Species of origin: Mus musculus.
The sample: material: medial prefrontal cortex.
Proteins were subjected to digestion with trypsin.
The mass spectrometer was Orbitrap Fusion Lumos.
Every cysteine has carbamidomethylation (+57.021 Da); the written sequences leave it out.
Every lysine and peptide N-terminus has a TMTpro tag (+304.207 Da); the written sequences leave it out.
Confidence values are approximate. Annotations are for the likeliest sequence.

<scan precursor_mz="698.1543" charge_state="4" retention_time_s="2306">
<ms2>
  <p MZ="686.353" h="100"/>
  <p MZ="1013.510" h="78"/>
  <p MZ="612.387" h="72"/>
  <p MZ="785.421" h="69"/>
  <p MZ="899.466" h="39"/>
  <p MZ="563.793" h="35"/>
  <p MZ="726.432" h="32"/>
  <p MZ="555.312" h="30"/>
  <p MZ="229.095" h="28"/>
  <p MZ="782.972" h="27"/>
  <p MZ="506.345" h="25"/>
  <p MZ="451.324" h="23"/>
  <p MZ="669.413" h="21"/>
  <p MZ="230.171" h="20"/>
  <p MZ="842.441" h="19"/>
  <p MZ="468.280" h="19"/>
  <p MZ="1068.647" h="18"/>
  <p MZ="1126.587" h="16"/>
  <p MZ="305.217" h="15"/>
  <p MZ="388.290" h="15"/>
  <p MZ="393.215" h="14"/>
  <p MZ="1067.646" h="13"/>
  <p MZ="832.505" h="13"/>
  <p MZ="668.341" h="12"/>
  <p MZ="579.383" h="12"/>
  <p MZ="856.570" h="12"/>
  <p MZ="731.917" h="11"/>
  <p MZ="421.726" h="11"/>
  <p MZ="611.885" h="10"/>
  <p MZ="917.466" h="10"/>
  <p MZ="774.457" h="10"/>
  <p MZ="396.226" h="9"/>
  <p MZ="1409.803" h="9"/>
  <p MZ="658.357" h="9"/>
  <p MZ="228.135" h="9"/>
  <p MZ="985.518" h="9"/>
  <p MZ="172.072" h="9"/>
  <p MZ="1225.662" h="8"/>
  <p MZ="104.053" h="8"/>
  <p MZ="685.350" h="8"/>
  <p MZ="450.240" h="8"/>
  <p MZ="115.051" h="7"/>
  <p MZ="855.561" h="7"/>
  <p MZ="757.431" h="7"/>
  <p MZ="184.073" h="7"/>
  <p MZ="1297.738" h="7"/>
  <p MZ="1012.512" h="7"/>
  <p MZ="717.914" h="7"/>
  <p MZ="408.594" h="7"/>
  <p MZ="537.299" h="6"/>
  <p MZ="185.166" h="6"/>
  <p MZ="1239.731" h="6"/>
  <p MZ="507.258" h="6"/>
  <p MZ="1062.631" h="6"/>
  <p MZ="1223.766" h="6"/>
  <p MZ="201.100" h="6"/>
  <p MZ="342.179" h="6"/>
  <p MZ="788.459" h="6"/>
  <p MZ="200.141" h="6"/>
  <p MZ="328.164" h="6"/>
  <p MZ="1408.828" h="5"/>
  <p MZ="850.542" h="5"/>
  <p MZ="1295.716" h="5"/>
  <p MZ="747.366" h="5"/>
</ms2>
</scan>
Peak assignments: 451.324 y1, 579.383 y2, 506.345 y3 2+, 1223.766 y5, 612.387 y5 2+, 408.594 y5 3+, 669.413 y6 2+, 726.432 y7 2+, 782.972 y8 2+, 832.505 y9 2+, 468.280 b1, 555.312 b2, 686.353 b3, 785.421 b4, 842.441 b5, 899.466 b6, 1013.510 b7, 1126.587 b8, 1225.662 b9, 717.914 y7-NH3 2+, 774.457 y8-NH3 2+, 537.299 b2-H2O, 668.341 b3-H2O, 658.357 a3, 757.431 a4, 985.518 a7, 115.051 int. GG, 172.072 int. GN, 200.141 int. NL-CO, 201.100 int. NN-CO, 228.135 int. NL, 229.095 int. NN, 328.164 int. VGGN, 342.179 int. INN, 104.053 immonium M, 305.217 tag ion
Sequence: YSMVGGNLVINNPDKQK
Estimated probability: 0.99
Mass error: +5.5 ppm
Explained intensity: 73%
Protein match: Contactin-1 (Cntn1, P12960)
Location: 91-107
Measured neutral mass: 2788.588 Da